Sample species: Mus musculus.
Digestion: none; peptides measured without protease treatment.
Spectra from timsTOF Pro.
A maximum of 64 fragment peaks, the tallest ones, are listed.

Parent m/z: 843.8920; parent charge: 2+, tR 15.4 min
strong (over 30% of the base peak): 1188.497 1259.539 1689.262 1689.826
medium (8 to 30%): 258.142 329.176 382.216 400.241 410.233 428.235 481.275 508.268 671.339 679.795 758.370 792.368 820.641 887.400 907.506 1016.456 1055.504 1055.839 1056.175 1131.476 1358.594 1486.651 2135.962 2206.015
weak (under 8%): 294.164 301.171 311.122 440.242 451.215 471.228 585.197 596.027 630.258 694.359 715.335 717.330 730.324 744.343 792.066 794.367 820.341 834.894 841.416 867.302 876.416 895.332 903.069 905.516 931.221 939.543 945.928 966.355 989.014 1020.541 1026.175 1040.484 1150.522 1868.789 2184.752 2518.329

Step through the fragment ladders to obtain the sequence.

Given a precursor m/z of 843.8920 and a charge of 2+, the neutral mass equals 1685.769 Da.

y ions, from the C-terminus, starting at water plus a proton (19.018):
y? 508.268: +489.250 = a stretch of undetermined residues
y? 758.370: +250.102 = a gap (could be S + Y, in either order)
y? 887.400: +129.030 = E
y? 1131.476: +244.076 = a gap (could be D + E, or M(+15.99) + P, in either order)
y? 1188.497: +57.021 = G
y? 1259.539: +71.042 = A
y? 1358.594: +99.055 = V
y? 1486.651: +128.057 = a gap (could be Q, or A + G, in either order)
Remaining mass between the last y ion and MH+: 200.13 = a gap (could be L/I + S, or T + V, in either order)

b ions in order from the N-terminus, measured from a proton (1.007):
b? 258.142: +257.135 = a gap (could be A + W, or E + K, or R + T, in either order)
b? 329.176: +71.034 = A
b? 671.339: +342.163 = a gap (could be R + W, in either order)
b? 1016.456: +345.117 = a stretch of undetermined residues

Given the precursor mass, the b ion at 258.142 and the y ion at 1486.651 break bonds that are 57.01 apart: G
Given the precursor mass, the b ion at 671.339 and the y ion at 1131.476 break bonds that are 115.03 apart: D
Given the precursor mass, the b ion at 671.339 and the y ion at 887.400 break bonds that are 129.05 apart: E
Given the precursor mass, the b ion at 1016.456 and the y ion at 758.370 break bonds that are 87.04 apart: S
Given the precursor mass, the b ion at 1016.456 and the y ion at 508.268 break bonds that are 163.06 apart: Y

The steps fix <gap 200.13>GAVAGDEESY<gap 489.250>, where a mass stands for residues that they leave open.

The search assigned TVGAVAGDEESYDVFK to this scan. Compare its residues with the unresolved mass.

200.13 = TV (calculated 200.116)
489.250 = DVFK (calculated 489.259)
Whole peptide: calculated 1685.778 Da, measured 1685.769.

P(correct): 0.99
Matched peaks: 1259.539 = y(11) | 1188.497 = y(10) | 329.176 = b(4) | 1358.594 = y(12) | 1486.651 = y(14) | 887.400 = y(7) | 758.370 = y(6) | 1131.476 = y(9) | 508.268 = y(4) | 1016.456 = b(11) | 410.233 = b(5)-H2O | 258.142 = b(3) | 671.339 = b(8) | 679.795 = y(12)++ | 481.275 = b(6)-H2O | 715.335 = y(13)++ | 834.894 = precursor-H2O++ | 630.258 = y(11)++